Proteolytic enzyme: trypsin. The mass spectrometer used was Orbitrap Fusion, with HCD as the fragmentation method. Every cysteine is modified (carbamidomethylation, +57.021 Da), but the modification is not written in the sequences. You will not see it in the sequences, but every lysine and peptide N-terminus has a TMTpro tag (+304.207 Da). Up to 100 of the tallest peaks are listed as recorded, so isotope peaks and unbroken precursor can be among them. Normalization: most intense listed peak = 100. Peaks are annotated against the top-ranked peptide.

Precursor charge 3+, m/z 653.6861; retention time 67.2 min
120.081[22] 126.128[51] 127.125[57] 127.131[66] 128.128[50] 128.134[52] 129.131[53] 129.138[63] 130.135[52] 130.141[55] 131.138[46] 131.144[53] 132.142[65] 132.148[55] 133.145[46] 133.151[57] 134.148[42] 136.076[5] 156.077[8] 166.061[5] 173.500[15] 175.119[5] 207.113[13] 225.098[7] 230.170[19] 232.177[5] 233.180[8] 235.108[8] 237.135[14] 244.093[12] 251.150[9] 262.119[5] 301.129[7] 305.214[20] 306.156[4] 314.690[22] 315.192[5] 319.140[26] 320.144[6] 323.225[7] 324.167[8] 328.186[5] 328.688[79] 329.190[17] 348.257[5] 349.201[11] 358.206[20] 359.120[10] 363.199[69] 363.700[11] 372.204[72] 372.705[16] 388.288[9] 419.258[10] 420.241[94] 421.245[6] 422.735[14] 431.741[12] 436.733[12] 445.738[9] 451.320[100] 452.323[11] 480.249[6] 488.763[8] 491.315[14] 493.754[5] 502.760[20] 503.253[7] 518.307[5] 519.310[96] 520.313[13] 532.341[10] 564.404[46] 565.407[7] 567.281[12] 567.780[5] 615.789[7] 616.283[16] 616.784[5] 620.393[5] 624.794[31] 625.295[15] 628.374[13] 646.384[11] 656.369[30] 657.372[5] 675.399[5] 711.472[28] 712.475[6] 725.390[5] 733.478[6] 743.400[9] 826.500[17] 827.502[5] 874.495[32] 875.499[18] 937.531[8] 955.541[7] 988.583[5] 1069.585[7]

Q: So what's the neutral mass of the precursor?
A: 1958.036 Da, from (m/z − 1.00728) × 3.

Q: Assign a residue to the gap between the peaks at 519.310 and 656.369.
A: That is a gap of 137.059, so it matches histidine (H) (residue mass 137.059).

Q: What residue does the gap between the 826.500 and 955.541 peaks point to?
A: The residue mass of glutamate (E) is 129.043, which matches the gap of 129.041.

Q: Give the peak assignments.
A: 451.320 is y1; 564.404 is y2; 711.472 is y3; 826.500 is y4; 955.541 is y5; 1069.585 is y6; 420.241 is b1; 519.310 is b2; 656.369 is b3; 328.688 is b3(2+); 743.400 is b4; 372.204 is b4(2+); 445.738 is b5(2+); 502.760 is b6(2+); 567.281 is b7(2+); 624.794 is b8(2+); 937.531 is y5-H2O; 725.390 is b4-H2O; 363.199 is b4-H2O(2+); 436.733 is b5-H2O(2+); 493.754 is b6-H2O(2+); 615.789 is b8-H2O(2+); 616.283 is b8-NH3(2+); 491.315 is a2; 628.374 is a3; 207.113 is internal SF-CO; 225.098 is internal HS; 235.108 is internal SF; 237.135 is internal VH; 244.093 is internal NE; 262.119 is internal FN; 306.156 is internal VHS-H2O; 324.167 is internal VHS; 359.120 is internal NED; 120.081 is F immonium; 305.214 is cleaved tag; 126.128 is reporter; 127.125 is reporter; 127.131 is reporter; 128.128 is reporter; 128.134 is reporter; 129.131 is reporter; 129.138 is reporter; 130.135 is reporter; 130.141 is reporter; 131.138 is reporter; 131.144 is reporter; 132.142 is reporter; 132.148 is reporter; 133.145 is reporter; 133.151 is reporter; 134.148 is reporter; 329.190 is b3(2+)+i; 363.700 is b4-H2O(2+)+i; 372.705 is b4(2+)+i; 421.245 is b1+i; 452.323 is y1+i; 520.313 is b2+i; 565.407 is y2+i; 567.780 is b7(2+)+i; 616.784 is b8-NH3(2+)+i; 625.295 is b8(2+)+i; 657.372 is b3+i; 712.475 is y3+i; 827.502 is y4+i

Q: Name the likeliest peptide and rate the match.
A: DVHSFNEDFLK, confident